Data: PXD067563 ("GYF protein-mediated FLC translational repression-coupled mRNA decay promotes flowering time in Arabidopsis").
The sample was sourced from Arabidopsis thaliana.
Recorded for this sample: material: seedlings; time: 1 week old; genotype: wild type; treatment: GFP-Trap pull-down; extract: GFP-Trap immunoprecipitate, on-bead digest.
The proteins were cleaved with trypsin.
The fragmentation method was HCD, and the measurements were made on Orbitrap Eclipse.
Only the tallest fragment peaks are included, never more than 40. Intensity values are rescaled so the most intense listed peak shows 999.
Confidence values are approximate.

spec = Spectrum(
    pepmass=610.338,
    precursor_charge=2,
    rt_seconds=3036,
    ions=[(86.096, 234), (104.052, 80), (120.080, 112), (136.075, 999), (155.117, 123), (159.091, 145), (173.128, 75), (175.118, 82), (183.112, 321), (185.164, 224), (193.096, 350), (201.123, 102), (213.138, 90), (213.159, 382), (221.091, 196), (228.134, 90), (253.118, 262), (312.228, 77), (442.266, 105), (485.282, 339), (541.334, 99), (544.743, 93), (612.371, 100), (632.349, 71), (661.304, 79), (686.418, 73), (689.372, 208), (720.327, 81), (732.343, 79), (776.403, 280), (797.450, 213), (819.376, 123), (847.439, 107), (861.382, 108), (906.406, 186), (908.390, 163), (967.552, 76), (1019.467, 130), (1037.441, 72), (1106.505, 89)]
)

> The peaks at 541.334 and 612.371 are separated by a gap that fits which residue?
The gap is 71.037, which matches alanine (A), residue mass 71.037.

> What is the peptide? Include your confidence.
VLVTGAAGQIGYA
Confidence in the match: 0.99

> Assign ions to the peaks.
86.096: imm(L/I); 136.075: imm(Y); 185.164: a2; 213.159: b2; 253.118: y2; 312.228: b3; 541.334: b6; 612.371: b7; 797.450: b9; 967.552: b11

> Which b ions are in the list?
b2, b3, b6, b7, b9 and b11.

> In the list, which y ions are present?
y2.

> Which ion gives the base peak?
That's imm(Y) at m/z 136.075, in other words the immonium ion of tyrosine.

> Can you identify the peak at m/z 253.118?
The identity of the m/z 253.118 peak is y2: the last 2 residues (YA), charge 1+.